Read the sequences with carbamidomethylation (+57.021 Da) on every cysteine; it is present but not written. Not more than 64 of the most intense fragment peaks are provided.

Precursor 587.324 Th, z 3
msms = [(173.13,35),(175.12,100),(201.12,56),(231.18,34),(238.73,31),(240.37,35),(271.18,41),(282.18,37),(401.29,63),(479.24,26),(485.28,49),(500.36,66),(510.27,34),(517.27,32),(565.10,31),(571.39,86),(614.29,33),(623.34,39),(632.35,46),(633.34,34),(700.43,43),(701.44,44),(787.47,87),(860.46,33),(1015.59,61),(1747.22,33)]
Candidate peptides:
  AADGFGLLDLSEAVLLR	0.90
Modified residues: none
Elemental formula: C79H130N20O25
Calculated monoisotopic mass: 1758.9516 Da
Intensity explained: 56%
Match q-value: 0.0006
Taxon: Cupriavidus metallidurans
Observed mass: 1758.950 Da
Residues the ladder does not order: A1-L8, D9-L10
Ions assigned: 175.12 (y1 +R); 401.29 (y3 +LL); 500.36 (y4 +V); 571.39 (y5 +A); 700.43 (y6 +E); 787.47 (y7 +S); 1015.59 (y9 +DL); 271.18 (y2-NH3); 614.29 (b7-H2O); 173.13 (LS-CO internal); 201.12 (LS internal)

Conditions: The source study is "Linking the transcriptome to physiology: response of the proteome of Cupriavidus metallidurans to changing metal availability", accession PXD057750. Organism of origin: Cupriavidus metallidurans CH34. Sample conditions: medium: Tris-buffered mineral salt medium with sodium gluconate. Peptides were generated by digestion with trypsin. Fragment spectra were generated by HCD and measured on Orbitrap Exploris 480.